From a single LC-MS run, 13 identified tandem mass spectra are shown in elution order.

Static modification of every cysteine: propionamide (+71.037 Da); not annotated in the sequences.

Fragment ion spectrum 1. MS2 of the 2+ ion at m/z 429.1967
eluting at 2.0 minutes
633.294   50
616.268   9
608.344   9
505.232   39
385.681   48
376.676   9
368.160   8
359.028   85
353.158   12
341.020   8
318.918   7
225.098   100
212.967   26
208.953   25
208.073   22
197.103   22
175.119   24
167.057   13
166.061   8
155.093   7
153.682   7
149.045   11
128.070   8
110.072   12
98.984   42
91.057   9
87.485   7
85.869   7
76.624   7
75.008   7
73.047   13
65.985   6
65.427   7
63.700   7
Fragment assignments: 175.119 is y1, 633.294 is y6, 385.681 is y7^2+, 225.098 is b2, 616.268 is y6-17, 376.676 is y7-18^2+, 197.103 is a2, 110.072 is immonium H
Likeliest peptide: SHGSEGQR (90%)
Precursor error: +0.1 ppm
Intensity explained: 40%

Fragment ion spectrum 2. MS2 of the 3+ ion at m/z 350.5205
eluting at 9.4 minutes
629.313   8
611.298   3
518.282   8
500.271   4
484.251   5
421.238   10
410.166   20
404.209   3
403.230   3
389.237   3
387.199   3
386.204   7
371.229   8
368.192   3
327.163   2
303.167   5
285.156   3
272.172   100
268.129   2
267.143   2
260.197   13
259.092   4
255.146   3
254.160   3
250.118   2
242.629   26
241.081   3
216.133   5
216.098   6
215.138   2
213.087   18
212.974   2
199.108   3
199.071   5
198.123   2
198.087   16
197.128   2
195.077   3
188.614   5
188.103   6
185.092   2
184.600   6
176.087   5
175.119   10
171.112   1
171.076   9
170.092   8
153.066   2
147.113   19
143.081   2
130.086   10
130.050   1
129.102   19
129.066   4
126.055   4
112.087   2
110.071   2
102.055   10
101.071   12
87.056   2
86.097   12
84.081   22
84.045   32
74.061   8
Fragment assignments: 147.113 is y1, 74.061 is y1^2+, 260.197 is y2, 389.237 is y3, 518.282 is y4, 216.133 is b2, 303.167 is b3, 404.209 is b4, 129.102 is y1-18, 130.086 is y1-17, 371.229 is y3-18, 500.271 is y4-18, 629.313 is y5-17, 198.123 is b2-18, 199.108 is b2-17, 285.156 is b3-18, 143.081 is b3-18^2+, 386.204 is b4-18, 84.045 is immonium E-18, 84.081 is immonium K-17, 86.097 is immonium L/I, 101.071 is immonium Q, 102.055 is immonium E
Likeliest peptide: KSSTQEEIK (99%)
Precursor error: -0.4 ppm
Intensity explained: 41%

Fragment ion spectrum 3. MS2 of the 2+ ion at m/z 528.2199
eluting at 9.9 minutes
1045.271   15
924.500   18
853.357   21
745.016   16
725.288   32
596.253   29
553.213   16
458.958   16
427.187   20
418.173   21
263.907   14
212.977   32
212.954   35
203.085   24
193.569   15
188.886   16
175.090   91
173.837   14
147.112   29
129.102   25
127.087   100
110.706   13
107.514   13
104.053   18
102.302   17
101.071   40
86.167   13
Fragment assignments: 147.112 is y1, 596.253 is y4, 725.288 is y5, 853.357 is y6, 427.187 is y6^2+, 203.085 is b2, 129.102 is y1-18, 418.173 is y6-18^2+, 175.090 is a2, 101.071 is immonium Q, 104.053 is immonium M
Likeliest peptide: AMQECM(+15.99)QK (99%)
Precursor error: +0.6 ppm
Intensity explained: 49%

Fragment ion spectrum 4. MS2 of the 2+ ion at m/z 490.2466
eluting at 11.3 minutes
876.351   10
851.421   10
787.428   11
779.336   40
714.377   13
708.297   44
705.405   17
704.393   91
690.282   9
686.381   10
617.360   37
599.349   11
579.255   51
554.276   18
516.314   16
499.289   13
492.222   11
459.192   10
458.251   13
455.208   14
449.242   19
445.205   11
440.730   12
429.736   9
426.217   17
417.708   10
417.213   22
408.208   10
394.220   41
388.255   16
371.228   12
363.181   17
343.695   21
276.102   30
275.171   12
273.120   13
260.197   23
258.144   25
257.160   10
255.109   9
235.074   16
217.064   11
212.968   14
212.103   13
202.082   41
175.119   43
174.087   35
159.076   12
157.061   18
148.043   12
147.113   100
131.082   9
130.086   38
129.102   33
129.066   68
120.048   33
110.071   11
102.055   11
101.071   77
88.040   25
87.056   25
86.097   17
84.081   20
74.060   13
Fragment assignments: 147.113 is y1, 260.197 is y2, 388.255 is y3, 516.314 is y4, 617.360 is y5, 704.393 is y6, 851.421 is y7, 426.217 is y7^2+, 129.066 is b2, 276.102 is b3, 129.102 is y1-18, 130.086 is y1-17, 371.228 is y3-17, 499.289 is y4-17, 599.349 is y5-18, 686.381 is y6-18, 343.695 is y6-18^2+, 787.428 is y7-64, 394.220 is y7-64^2+, 417.213 is y7-18^2+, 417.708 is y7-17^2+, 212.103 is b3-64, 101.071 is a2, 458.251 is precursor-64^2+, 217.064 is int M(+15.99)S-18, 235.074 is int M(+15.99)S, 445.205 is int STQQ, 74.060 is immonium T, 84.081 is immonium K-17, 86.097 is immonium L/I
Likeliest peptide: GAM(+15.99)STQQIK (99%)
Precursor error: -1.8 ppm
Intensity explained: 55%
Likely co-fragmented peptide: NSAESEGMR [z=2] - 175.119 is y1, 202.082 is b2, 273.120 is b3, 363.181 is y3, 492.222 is y4, 579.255 is y5, 708.297 is y6, 779.336 is y7

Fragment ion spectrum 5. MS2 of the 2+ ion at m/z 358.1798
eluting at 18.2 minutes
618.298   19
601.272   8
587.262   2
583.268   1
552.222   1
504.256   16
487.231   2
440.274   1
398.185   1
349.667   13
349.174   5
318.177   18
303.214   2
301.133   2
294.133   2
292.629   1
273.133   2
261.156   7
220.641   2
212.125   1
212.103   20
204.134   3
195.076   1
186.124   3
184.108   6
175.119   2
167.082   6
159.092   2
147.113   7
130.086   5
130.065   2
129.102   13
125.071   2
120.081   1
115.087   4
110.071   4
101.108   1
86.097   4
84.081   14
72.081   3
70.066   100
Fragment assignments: 147.113 is y1, 204.134 is y2, 261.156 is y3, 318.177 is y4, 504.256 is y5, 618.298 is y6, 212.103 is b2, 398.185 is b3, 129.102 is y1-18, 130.086 is y1-17, 186.124 is y2-18, 487.231 is y5-17, 601.272 is y6-17, 195.076 is b2-17, 552.222 is b6-17, 184.108 is a2, 349.174 is precursor-18^2+, 349.667 is precursor-17^2+, 70.066 is immonium P, 84.081 is immonium K-17, 101.108 is immonium K, 159.092 is immonium W
Likeliest peptide: PNWGGGK (99%)
Precursor error: +0.2 ppm
Intensity explained: 85%

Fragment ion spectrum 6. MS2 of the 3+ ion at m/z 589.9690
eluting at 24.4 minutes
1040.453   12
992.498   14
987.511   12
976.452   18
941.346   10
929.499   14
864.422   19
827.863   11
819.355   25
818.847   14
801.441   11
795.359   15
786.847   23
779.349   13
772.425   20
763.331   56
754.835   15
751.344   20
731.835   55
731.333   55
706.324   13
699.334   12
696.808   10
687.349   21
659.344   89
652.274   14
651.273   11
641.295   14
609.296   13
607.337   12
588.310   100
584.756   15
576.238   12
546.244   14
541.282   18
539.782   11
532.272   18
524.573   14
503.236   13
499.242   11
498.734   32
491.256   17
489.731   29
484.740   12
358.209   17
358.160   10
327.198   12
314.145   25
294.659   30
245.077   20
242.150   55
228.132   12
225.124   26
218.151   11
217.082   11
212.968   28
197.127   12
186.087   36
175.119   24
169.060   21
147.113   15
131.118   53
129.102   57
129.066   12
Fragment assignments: 175.119 is y1, 491.256 is y5, 588.310 is y6, 294.659 is y6^2+, 659.344 is y7, 772.425 is y8, 987.511 is y10, 607.337 is b5, 498.734 is b8^2+, 641.295 is y12-17^2+, 489.731 is b8-18^2+
Likeliest peptide: KNNIHCNTIAPTAGSR (90%)
Precursor error: +0.3 ppm
Intensity explained: 26%

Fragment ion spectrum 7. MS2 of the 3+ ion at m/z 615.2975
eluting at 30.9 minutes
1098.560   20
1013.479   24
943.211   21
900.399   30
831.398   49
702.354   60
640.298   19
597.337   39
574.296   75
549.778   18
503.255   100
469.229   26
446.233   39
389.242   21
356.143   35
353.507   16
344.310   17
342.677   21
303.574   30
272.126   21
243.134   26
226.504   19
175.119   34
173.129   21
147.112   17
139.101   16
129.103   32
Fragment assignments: 175.119 is y1, 446.233 is y4, 574.296 is y6, 702.354 is y7, 831.398 is y8, 1098.560 is y11, 549.778 is y11^2+, 503.255 is b6, 900.399 is b10, 1013.479 is b11, 342.677 is y7-18^2+, 173.129 is a2, 243.134 is int LE, 272.126 is int PSS
Likeliest peptide: VTAGSSQDPGLEQAGPSSR (90%)
Precursor error: -0.1 ppm
Intensity explained: 64%

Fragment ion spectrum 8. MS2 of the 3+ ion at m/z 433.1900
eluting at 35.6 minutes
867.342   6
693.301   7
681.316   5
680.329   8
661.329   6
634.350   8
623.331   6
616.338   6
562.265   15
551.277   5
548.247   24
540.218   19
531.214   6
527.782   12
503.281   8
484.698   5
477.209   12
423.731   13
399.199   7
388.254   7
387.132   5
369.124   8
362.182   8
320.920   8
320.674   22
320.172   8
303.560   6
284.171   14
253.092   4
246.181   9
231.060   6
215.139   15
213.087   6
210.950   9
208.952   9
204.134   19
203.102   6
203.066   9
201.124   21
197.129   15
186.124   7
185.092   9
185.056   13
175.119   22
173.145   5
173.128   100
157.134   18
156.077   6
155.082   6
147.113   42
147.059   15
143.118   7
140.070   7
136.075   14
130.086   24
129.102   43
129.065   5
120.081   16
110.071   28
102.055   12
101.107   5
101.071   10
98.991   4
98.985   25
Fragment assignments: 147.113 is y1, 284.171 is y2, 399.199 is y3, 562.265 is y4, 693.301 is y5, 867.342 is y6, 484.698 is y7^2+, 201.124 is b2, 129.102 is y1-18, 130.086 is y1-17, 540.218 is y8-18^2+, 173.128 is a2, 101.107 is immonium K, 102.055 is immonium E, 110.071 is immonium H, 136.075 is immonium Y
Likeliest peptide: SLETCMYDHK (99%)
Precursor error: +0.2 ppm
Intensity explained: 43%

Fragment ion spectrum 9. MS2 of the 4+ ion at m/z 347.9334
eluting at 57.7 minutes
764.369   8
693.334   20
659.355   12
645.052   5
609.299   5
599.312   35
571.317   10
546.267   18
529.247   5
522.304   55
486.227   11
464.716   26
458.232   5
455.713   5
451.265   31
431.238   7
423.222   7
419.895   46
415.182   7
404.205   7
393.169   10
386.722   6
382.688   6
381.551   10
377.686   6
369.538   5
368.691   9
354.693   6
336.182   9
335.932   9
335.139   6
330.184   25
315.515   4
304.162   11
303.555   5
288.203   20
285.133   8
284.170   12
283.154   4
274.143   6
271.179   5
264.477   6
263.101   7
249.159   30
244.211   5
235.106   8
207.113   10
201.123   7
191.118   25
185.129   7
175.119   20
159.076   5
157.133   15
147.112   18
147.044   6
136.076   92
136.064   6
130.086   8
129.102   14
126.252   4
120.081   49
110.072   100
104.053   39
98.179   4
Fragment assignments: 175.119 is y1, 288.203 is y2, 451.265 is y3, 522.304 is y4, 659.355 is y5, 330.184 is y5^2+, 386.722 is y6^2+, 381.551 is y9^3+, 419.895 is y10^3+, 271.179 is y2-17, 207.113 is int AY-28, 235.106 is int AY, 486.227 is int DRDV, 104.053 is immonium M, 110.072 is immonium H, 136.076 is immonium Y
Likeliest peptide: MDRDVLHAYLR (99%)
Precursor error: +1.0 ppm
Intensity explained: 49%
Likely co-fragmented peptide: YIAFDFHK [z=3] - 147.112 is y1, 284.170 is y2, 431.238 is y3, 546.267 is y4, 693.334 is y5, 764.369 is y6

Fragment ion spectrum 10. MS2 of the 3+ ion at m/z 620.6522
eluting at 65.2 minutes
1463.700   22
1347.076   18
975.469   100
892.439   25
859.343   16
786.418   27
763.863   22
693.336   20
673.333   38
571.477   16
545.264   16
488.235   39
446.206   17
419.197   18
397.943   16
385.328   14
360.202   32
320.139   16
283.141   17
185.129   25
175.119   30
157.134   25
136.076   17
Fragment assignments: 175.119 is y1, 360.202 is y3, 693.336 is y6, 975.469 is y9, 488.235 is y9^2+, 446.206 is b5, 673.333 is b7, 786.418 is b8, 283.141 is int PGQ
Likeliest peptide: VGM(+15.99)AAVQLVPGQAFDGQR (90%)
Precursor error: -0.6 ppm
Intensity explained: 55%

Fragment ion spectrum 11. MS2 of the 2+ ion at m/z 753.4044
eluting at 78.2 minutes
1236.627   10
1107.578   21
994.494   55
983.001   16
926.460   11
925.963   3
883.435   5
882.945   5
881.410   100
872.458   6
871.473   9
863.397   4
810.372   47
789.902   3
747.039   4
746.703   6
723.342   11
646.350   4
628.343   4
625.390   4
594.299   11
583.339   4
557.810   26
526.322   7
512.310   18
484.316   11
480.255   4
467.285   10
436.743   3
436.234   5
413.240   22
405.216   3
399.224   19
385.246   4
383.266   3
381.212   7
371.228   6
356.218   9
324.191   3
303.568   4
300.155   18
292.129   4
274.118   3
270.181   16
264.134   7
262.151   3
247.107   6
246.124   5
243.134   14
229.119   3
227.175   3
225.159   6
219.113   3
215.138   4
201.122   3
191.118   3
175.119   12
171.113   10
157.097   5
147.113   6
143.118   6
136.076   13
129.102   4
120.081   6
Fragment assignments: 175.119 is y1, 262.151 is y2, 480.255 is y4, 594.299 is y5, 723.342 is y6, 810.372 is y7, 881.410 is y8, 994.494 is y9, 1107.578 is y10, 1236.627 is y11, 157.097 is b2, 270.181 is b3, 399.224 is b4, 512.310 is b5, 625.390 is b6, 863.397 is y8-18, 381.212 is b4-18, 129.102 is a2, 371.228 is a4, 484.316 is a5, 143.118 is int GL-28, 171.113 is int GL, 191.118 is int FA-28, 215.138 is int LE-28, 219.113 is int FA, 227.175 is int LI, 243.134 is int LE, 300.155 is int GLE, 356.218 is int LEL, 385.246 is int LIAS, 413.240 is int GLEL, 120.081 is immonium F
Likeliest peptide: VGLELIASENFASR (99%)
Precursor error: +3.8 ppm
Intensity explained: 70%

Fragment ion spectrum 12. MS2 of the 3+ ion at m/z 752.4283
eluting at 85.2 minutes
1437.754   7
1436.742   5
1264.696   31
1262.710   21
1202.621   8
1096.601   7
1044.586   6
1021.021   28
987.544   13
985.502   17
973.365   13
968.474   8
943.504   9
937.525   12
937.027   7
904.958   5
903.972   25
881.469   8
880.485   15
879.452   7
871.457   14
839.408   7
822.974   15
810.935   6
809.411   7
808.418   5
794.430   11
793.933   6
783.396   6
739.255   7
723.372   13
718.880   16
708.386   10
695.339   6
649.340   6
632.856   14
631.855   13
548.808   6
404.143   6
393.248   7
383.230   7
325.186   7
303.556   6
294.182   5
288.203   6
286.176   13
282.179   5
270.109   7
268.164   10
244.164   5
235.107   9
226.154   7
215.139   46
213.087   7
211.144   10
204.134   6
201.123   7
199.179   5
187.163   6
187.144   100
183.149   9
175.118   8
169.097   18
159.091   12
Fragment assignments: 175.118 is y1, 288.203 is y2, 871.457 is y8, 1096.601 is y10, 548.808 is y10^2+, 1264.696 is y12, 632.856 is y12^2+, 822.974 is y16^2+, 880.485 is y17^2+, 937.027 is y18^2+, 987.544 is y19^2+, 169.097 is b2, 282.179 is b3, 383.230 is b4, 268.164 is int GPL, 270.109 is int DGP, 937.525 is y18^2+ isotope
Likeliest peptide: APLTLDGPLLPAPKPDSVGQLR (90%)
Precursor error: -2.4 ppm
Intensity explained: 26%

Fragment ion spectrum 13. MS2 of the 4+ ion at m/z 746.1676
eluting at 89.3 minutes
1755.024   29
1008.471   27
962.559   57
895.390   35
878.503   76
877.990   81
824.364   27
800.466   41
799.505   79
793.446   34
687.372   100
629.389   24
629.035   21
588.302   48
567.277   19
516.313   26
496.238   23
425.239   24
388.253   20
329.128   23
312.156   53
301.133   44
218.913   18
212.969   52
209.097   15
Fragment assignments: 388.253 is y3, 516.313 is y4, 629.389 is y5, 799.505 is y7, 962.559 is y8, 1755.024 is y16, 877.990 is y16^2+, 800.466 is b7, 312.156 is int PVD, 329.128 is int PGC, 425.239 is int PVDI, 496.238 is int PPTAE, 567.277 is int PPTAEA, 588.302 is int PVDIY, 687.372 is int PVDIYV
Likeliest peptide: IVPVDIYVPGCPPTAEALLYGILQLQK (90%)
Precursor error: +2.2 ppm
Intensity explained: 65%

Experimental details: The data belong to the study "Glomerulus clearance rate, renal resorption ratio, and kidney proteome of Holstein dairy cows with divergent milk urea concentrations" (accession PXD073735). The sample under study is from Bos taurus. Sample details: strain: German Holstein; material: kidney cortex and medulla; medium: total mixed ration, 15% crude protein. Digested with trypsin. Tandem mass spectra were obtained on Q Exactive HF.